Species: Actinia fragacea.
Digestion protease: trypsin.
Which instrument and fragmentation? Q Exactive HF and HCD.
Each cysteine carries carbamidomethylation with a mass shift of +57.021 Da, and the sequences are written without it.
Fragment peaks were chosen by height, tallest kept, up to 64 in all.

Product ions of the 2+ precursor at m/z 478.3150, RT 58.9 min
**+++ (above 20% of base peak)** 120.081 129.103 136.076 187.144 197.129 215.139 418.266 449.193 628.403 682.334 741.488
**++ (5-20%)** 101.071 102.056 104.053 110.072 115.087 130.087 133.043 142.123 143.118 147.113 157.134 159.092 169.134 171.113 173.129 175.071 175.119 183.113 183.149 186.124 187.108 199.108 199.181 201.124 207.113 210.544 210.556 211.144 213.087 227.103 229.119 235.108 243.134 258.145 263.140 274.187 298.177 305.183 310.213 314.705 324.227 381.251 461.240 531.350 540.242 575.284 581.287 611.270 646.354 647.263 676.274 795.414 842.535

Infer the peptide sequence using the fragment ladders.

For precursor m/z 478.3150 and charge 2+: neutral mass 954.615 Da.

y series, C-terminal residue first, counted from water plus a proton (19.018):
y1 147.113: +128.095 = K
y3 305.183: +158.070 = possibly A + S, or G + T
y4 418.266: +113.083 = L/I
y5 531.350: +113.084 = L/I
y6 628.403: +97.053 = P
y7 741.488: +113.085 = L/I
y8 842.535: +101.047 = T
From: last y ion; to: whole peptide (MH+); difference: 113.09 = L/I

Sequence with mass gaps: LTLPLL(158.070 Da)K. Read L as L or I.

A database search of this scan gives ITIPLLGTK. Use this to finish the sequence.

The gap of 158.070 is GT, calculated 158.069.
The whole peptide comes to 954.611 Da, against 954.615 measured.

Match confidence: 99%
Ions assigned: 129.103 y1-H2O+, 130.087 y1-NH3+, 147.113 y1+, 187.144 a2+, 197.129 b2-H2O+, 201.124 y4-NH3++, 215.139 b2+, 305.183 y3+, 310.213 b3-H2O+, 314.705 y6++, 324.227 internal IPL, 381.251 internal PLLG, 418.266 y4+, 531.350 y5+, 628.403 y6+, 741.488 y7+, 842.535 y8+